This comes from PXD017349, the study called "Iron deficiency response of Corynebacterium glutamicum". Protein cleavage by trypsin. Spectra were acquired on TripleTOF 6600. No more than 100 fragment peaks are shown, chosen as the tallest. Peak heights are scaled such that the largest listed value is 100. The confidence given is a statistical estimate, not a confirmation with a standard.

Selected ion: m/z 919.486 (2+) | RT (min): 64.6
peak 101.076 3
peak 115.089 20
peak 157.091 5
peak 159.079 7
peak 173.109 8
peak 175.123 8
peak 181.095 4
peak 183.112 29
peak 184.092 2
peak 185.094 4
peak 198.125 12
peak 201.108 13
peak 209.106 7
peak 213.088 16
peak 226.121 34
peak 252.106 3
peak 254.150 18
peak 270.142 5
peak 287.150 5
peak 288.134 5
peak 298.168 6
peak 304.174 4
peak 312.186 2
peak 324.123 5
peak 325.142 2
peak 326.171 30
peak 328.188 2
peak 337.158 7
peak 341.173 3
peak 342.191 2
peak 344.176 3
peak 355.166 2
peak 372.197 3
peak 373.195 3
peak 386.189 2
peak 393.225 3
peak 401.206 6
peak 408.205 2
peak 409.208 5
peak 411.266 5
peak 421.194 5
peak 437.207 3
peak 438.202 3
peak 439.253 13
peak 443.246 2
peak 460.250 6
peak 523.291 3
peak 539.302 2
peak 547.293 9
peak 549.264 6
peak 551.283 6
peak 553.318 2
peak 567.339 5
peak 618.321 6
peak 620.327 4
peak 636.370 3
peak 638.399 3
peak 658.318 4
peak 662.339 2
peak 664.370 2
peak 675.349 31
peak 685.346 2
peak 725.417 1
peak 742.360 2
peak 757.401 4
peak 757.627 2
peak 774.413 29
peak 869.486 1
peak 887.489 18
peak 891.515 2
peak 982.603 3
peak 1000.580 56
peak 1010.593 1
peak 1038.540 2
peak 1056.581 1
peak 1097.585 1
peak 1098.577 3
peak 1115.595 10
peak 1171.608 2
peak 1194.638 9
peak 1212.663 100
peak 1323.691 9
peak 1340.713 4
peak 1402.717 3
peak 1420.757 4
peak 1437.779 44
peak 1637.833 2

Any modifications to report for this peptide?
The answer is no.

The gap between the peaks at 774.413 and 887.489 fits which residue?
Gap of 113.076 observed, consistent with residue mass 113.084 for leucine or isoleucine (L/I).

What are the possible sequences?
{"ISAEPQPDLLVGASGVER": 0.99}

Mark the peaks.
m/z 460.250: y4
m/z 547.293: y5
m/z 618.321: y6
m/z 675.349: y7
m/z 774.413: y8
m/z 887.489: y9
m/z 1000.580: y10
m/z 1115.595: y11
m/z 1212.663: y12
m/z 1340.713: y13
m/z 1437.779: y14
m/z 1637.833: y16
m/z 401.206: b4
m/z 658.318: y7-NH3
m/z 869.486: y9-H2O
m/z 1097.585: y11-H2O
m/z 1098.577: y11-NH3
m/z 1194.638: y12-H2O
m/z 1323.691: y13-NH3
m/z 662.339: y13-NH3^2+
m/z 1420.757: y14-NH3
m/z 183.112: b2-H2O
m/z 254.150: b3-H2O
m/z 185.094: internal PD-CO
m/z 198.125: internal PQ-CO
m/z 213.088: internal PD
m/z 226.121: internal PQ
m/z 326.171: internal PDL
m/z 438.202: internal PQPD
m/z 439.253: internal PDLL
m/z 551.283: internal PQPDL
m/z 664.370: internal PQPDLL